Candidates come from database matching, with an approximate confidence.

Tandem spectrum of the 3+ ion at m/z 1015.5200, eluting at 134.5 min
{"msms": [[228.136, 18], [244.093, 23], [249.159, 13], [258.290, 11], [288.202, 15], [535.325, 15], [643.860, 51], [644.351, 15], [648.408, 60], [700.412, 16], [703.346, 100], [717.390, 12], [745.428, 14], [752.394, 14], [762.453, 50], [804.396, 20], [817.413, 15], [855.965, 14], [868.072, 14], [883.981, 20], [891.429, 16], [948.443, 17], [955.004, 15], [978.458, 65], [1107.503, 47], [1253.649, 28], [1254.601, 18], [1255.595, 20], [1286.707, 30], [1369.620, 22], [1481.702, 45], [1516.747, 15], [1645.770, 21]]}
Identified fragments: 703.35 y6; 804.40 y7 +T; 891.43 y8 +S; 978.46 y9 +S; 1107.50 y10 +E; 1481.70 y13 +LNF; 228.14 b3 +VAG; 535.33 b6 +PPI; 648.41 b7 +L; 762.45 b8 +N; 1286.71 b13; 745.43 b8-NH3; 244.09 internal NE
Proposed sequence: VAGPPILNPIANEIYLNFESSTPC[Carbamidomethyl]LADK selected as M+1
ID confidence: strong, 85%
Mods: carbamidomethylation on C24 | Molecular formula: C137H215N33O43S | Source protein: Cation-independent mannose-6-phosphate receptor (IGF2R, P11717) | Position in protein: 1727-1754 | Organism: Homo sapiens | Residues the ladder does not order: V1-G3, P4-I6, P9-E13, I14-Y15, L16-F18, P23-K28

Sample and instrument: The sample material stems from Homo sapiens. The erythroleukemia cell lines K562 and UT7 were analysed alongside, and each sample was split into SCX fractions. Sample details: strain: UT-7; material: cultured cells; fraction: SCX fraction 4; method: Q Exactive, label-free. The digest was prepared with trypsin. Ions fragmented via HCD.